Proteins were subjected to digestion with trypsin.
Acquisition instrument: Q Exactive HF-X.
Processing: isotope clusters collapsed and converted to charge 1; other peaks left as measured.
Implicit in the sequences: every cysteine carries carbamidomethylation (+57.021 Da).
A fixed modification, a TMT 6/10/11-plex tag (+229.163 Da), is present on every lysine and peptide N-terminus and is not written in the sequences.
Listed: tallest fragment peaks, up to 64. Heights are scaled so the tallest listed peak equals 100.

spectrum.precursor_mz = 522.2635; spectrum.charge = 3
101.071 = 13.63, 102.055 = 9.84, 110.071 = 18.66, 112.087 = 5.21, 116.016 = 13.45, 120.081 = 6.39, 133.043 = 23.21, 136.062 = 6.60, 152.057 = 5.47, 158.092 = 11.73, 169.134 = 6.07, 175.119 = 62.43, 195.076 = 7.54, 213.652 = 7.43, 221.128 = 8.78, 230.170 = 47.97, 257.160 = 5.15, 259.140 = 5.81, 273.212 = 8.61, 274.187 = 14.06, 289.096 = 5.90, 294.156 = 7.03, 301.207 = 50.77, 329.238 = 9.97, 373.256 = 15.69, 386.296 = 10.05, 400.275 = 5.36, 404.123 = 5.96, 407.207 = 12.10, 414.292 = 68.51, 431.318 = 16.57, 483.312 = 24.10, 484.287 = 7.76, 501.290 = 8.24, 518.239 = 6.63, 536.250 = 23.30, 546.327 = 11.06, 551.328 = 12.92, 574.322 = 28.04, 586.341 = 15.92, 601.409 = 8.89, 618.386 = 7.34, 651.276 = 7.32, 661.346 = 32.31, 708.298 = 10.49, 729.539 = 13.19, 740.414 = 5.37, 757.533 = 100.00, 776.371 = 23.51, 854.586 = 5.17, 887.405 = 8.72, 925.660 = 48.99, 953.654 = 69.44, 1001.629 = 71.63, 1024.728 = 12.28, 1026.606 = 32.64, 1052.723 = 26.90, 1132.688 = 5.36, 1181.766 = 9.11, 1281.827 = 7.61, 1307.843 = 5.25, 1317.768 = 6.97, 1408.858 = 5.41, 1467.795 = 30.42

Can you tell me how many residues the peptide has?
Residue count: 11.

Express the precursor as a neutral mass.
Neutral mass: 1563.769 Da; formula: (m/z − 1.00728) × 3.

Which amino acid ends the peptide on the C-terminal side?
Arginine, i.e. R.

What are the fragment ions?
imm Q = 101.071; imm R-NH3 = 112.087; imm C(cam) = 133.043; y1-NH3 = 158.092; y1 = 175.119; tag ion = 230.170; y2-NH3 = 257.160; a1 = 273.212; y2 = 274.187; b1 = 301.207; y3 = 373.256; a2 = 386.296; internal QDC = 404.123; b2 = 414.292; y4-NH3 = 484.287; a3 = 546.327; b3 = 574.322; y6 = 776.371; b6-NH3 = 887.405

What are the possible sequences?
ALCSQDCQVVR [high, 99%]

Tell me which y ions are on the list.
y1, y2, y3 and y6.

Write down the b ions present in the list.
b1, b2 and b3.

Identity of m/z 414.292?
Peak at m/z 414.292, assigned b2: the first 2 residues (AL), charge 1+.

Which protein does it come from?
Mucin-5AC (MUC5AC, P98088), residues 4810 to 4820.